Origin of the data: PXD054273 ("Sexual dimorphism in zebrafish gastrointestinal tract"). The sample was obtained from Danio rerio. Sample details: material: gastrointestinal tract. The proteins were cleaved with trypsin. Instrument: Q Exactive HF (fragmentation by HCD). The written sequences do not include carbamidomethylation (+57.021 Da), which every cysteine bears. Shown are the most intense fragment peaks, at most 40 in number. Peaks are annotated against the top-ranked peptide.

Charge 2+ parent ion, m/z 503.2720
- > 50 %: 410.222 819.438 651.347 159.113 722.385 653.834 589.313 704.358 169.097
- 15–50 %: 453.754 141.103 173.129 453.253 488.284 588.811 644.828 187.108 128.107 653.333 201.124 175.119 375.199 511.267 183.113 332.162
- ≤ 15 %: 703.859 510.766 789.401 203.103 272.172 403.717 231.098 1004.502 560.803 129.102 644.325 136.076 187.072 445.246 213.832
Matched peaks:
175.12 → y1 +R
375.20 → y3 +AE
488.28 → y4 +L
651.35 → y5 +Y
722.39 → y6 +A
819.44 → y7 +P
410.22 → y7(2+)
187.11 → b2 +SV
169.10 → b2-18
159.11 → a2
332.16 → internal PAY
445.25 → internal PAYL
136.08 → immonium Y
Rank 1: SVPAYLAER (firm, 99%)
Chemical formula: C45H72N12O14; Calculated monoisotopic mass: 1004.5291 Da; Source protein: Annexin (anxa3b, A8E5E5); Measured neutral mass: 1004.529 Da